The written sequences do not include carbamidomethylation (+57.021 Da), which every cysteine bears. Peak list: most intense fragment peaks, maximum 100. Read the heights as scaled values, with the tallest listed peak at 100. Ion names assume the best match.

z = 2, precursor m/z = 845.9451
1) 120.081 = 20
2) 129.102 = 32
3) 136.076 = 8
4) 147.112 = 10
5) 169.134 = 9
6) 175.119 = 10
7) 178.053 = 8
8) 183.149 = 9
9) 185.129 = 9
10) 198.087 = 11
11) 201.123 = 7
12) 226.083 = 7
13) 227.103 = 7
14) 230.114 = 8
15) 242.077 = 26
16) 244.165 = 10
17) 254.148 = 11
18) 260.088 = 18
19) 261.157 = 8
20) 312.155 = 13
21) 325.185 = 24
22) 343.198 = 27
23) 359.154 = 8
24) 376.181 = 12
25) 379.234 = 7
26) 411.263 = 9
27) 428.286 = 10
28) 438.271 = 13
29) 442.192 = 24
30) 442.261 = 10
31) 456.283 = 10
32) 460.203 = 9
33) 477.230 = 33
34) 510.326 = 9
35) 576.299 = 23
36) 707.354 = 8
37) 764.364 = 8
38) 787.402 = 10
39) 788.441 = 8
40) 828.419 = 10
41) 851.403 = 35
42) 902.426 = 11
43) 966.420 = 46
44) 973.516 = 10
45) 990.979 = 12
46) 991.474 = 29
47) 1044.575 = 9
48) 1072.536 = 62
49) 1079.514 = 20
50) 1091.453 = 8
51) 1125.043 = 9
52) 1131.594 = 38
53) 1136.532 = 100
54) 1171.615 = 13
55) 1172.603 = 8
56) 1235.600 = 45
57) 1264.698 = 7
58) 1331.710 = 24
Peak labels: 175.119 y1; 707.354 y7; 764.364 y8; 851.403 y9; 966.420 y10; 1079.514 y11; 1136.532 y12; 1235.600 y13; 185.129 b2; 343.198 b4; 456.283 b5; 787.402 y9-CH4SO; 902.426 y10-CH4SO; 1072.536 y12-CH4SO; 325.185 b4-H2O; 438.271 b5-H2O; 428.286 a5; 230.114 int. AGT; 242.077 int. DSG-H2O; 260.088 int. DSG
Shortlist:
1. LAGTLVGLDSGGAM[+15.9949]SVAR, probability 99%
Formula: C70H123N21O25S
Monoisotopic mass: 1689.8720 Da
Precursor mass error: +2.2 ppm
Protein's organism: Frankia alni
Precursor neutral mass: 1689.876 Da
Order taken from the database: L1-A2, G3-T4, G12-A17

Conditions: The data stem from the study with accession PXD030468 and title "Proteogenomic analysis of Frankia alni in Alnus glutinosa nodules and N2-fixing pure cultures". Biological source: Frankia alni. Recorded for this sample: strain: ACN14a. Cleaved with trypsin. The instrument used was Q Exactive HF.